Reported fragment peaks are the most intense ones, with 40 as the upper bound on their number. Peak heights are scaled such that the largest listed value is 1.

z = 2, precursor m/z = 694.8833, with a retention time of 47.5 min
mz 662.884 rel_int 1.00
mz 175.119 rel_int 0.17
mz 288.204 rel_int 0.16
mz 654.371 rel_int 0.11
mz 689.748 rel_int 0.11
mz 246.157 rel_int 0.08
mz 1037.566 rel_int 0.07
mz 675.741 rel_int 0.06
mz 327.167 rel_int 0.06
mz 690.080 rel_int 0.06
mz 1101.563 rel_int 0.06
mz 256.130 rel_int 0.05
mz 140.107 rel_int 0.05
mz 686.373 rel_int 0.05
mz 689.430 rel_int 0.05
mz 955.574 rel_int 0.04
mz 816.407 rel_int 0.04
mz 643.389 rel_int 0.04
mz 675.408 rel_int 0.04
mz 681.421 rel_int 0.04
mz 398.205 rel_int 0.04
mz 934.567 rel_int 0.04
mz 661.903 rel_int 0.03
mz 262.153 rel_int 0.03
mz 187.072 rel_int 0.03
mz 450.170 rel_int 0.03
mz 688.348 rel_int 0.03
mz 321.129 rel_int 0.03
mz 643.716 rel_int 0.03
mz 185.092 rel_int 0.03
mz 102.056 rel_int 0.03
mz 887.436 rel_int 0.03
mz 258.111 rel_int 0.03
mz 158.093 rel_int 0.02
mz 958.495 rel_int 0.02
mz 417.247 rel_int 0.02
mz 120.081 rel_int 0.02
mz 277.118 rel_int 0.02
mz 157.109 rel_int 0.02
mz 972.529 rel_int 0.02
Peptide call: RLM(+15.99)K(+56.03)ELEEIR
Confidence in the match: 35%
Other contenders: -
Fragment matches:
175.119	y1
288.204	y2
417.247	y3
972.529	b7
1101.563	b8
157.109	y1-H2O
158.093	y1-NH3
1037.566	b8-CH4SO
662.884	prec-CH4SO++
686.373	prec-NH3++
102.056	imm. E

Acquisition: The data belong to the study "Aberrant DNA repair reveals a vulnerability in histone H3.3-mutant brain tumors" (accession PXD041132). Species sampled: Homo sapiens. Total extracts run on SDS-PAGE; histone and SNAP-H3.3 bands excised, propionylated, trypsin digested, C8 StageTip cleaned; C18 nanoLC 50-min gradient, Q Exactive HF DDA top10. Sample conditions: strain: U2OS; material: cells (histone gel bands from total extract). For digestion, trypsin was used. MS2 spectra: HCD, acquired on Q Exactive HF.